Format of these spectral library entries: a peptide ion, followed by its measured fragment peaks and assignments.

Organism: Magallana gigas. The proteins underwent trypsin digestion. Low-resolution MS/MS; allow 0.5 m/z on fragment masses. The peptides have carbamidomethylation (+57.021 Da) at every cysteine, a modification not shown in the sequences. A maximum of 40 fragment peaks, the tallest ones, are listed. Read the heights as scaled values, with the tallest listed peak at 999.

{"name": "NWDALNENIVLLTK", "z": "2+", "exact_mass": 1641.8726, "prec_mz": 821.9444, "masses": [403.4, 474.4, 487.1, 573.4, 589.3, 600.3, 702.4, 750.4, 764.8, 769.8, 791.4, 800.6, 803.6, 804.5, 805.5, 809.5, 812.7, 874.4, 875.5, 929.6, 930.7, 961.5, 962.5, 963.5, 974.2, 975.2, 1002.8, 1043.6, 1044.6, 1053.4, 1089.6, 1090.5, 1101.2, 1152.5, 1156.7, 1227.7, 1236.6, 1282.6, 1342.7, 1343.7], "heights": [259, 269, 215, 210, 345, 259, 228, 156, 161, 236, 244, 273, 639, 488, 168, 160, 317, 446, 203, 365, 187, 817, 513, 163, 442, 186, 413, 999, 300, 204, 275, 176, 164, 159, 419, 301, 187, 194, 582, 282], "ion": ["", "y4", "b4", "y5", "", "b5", "", "", "y13(2+)", "", "", "y7", "", "", "", "", "precursor-H2O(2+)", "", "", "y8", "y8 M+1", "", "", "", "", "", "", "y9", "y9 M+1", "b9-NH3", "", "", "", "b10-NH3", "y10", "y11", "", "b11", "y12", "y12 M+1"]}
Assignment confidence: 99%

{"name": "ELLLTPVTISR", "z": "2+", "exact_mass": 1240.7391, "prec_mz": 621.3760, "masses": [338.3, 356.3, 451.4, 469.3, 476.0, 500.3, 534.3, 537.3, 549.6, 552.3, 569.1, 570.3, 571.4, 586.2, 600.4, 603.3, 604.0, 606.3, 608.9, 610.0, 612.5, 657.5, 672.4, 673.5, 677.1, 678.0, 694.8, 733.7, 773.5, 774.5, 791.3, 792.3, 823.2, 824.2, 831.4, 832.1, 886.6, 887.6, 945.5, 999.7], "heights": [84, 107, 93, 101, 115, 82, 127, 72, 335, 394, 83, 262, 108, 74, 106, 264, 199, 100, 228, 85, 558, 94, 999, 235, 251, 85, 68, 74, 686, 148, 193, 127, 67, 115, 71, 91, 276, 74, 107, 106], "ion": ["b3-H2O", "b3", "b4-H2O", "b4", "", "y9(2+)", "", "", "", "b5-H2O", "", "b5", "b5 M+1", "", "", "", "", "", "", "", "precursor-H2O(2+)", "", "y6", "y6 M+1", "", "", "", "", "y7", "y7 M+1", "", "", "", "", "", "", "y8", "y8 M+1", "", "y9"]}
Assignment confidence: 99%

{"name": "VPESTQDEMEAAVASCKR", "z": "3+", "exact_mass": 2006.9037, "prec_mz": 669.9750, "masses": [475.3, 550.3, 573.7, 574.4, 603.5, 604.4, 609.5, 621.3, 622.3, 624.7, 625.4, 626.5, 631.1, 631.8, 637.2, 645.0, 651.6, 652.4, 657.4, 658.3, 660.6, 661.3, 683.7, 684.4, 720.4, 739.2, 748.2, 749.0, 791.4, 798.6, 842.1, 843.0, 865.7, 874.5, 875.5, 897.6, 906.6, 907.4, 954.9, 955.6], "heights": [27, 29, 24, 22, 54, 18, 36, 54, 19, 18, 18, 30, 95, 26, 999, 22, 25, 54, 19, 64, 109, 33, 23, 24, 30, 17, 35, 19, 21, 49, 166, 35, 25, 33, 18, 34, 165, 49, 30, 45], "ion": ["", "y4", "", "", "", "", "", "y5", "y5 M+1", "", "", "y11(2+)", "y17-H2O(3+)", "", "y17(3+)", "", "", "", "", "", "", "", "", "", "y6", "", "", "", "y7", "y14(2+)", "y15(2+)", "", "", "", "", "", "y16(2+)", "", "", ""]}
Assignment confidence: 99%

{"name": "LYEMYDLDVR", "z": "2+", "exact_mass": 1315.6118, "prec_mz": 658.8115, "masses": [249.2, 274.2, 277.2, 361.0, 406.2, 502.2, 512.3, 537.1, 617.4, 618.5, 624.3, 626.6, 627.4, 637.3, 640.5, 641.4, 643.0, 643.7, 646.6, 649.5, 650.3, 720.4, 721.4, 756.9, 757.6, 761.4, 780.4, 781.3, 797.7, 802.0, 810.3, 815.1, 834.2, 911.4, 912.4, 923.5, 928.4, 1040.4, 1041.4, 1043.3], "heights": [245, 117, 265, 131, 251, 147, 121, 169, 411, 201, 147, 140, 186, 170, 211, 181, 136, 139, 290, 560, 136, 347, 247, 175, 195, 157, 627, 133, 182, 192, 210, 133, 199, 461, 128, 122, 121, 999, 202, 151], "ion": ["a2", "y2", "b2", "", "b3", "y4", "", "b4", "y5", "y5 M+1", "", "", "", "", "", "", "", "", "", "precursor-H2O(2+)", "", "", "", "", "", "", "y6", "y6 M+1", "", "", "", "b6", "", "y7", "y7 M+1", "", "b7", "y8", "y8 M+1", "b8"]}
Assignment confidence: 99%

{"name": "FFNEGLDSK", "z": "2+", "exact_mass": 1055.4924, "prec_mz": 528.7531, "masses": [234.1, 246.2, 267.2, 268.1, 274.2, 295.2, 296.3, 349.2, 388.2, 409.3, 422.2, 455.4, 456.3, 468.3, 473.4, 493.2, 494.3, 501.3, 504.3, 507.4, 510.3, 511.3, 516.7, 519.4, 520.4, 538.2, 557.3, 584.3, 602.2, 617.5, 648.3, 670.4, 691.4, 762.4, 763.4, 784.5, 823.4, 824.3, 909.4, 910.4], "heights": [124, 203, 417, 68, 143, 205, 41, 79, 124, 78, 74, 43, 160, 42, 41, 38, 46, 65, 104, 46, 115, 165, 41, 395, 590, 45, 156, 97, 37, 50, 138, 102, 54, 999, 316, 460, 165, 72, 85, 41], "ion": ["y2", "", "a2", "", "", "b2", "", "y3", "", "b3", "", "y8(2+)", "", "", "", "", "", "y5-H2O", "", "", "a4", "", "", "y5", "", "b4", "", "", "", "", "y6", "", "b6-NH3", "y7", "y7 M+1", "", "b7", "b7 M+1", "y8", "b8"]}
Assignment confidence: 99%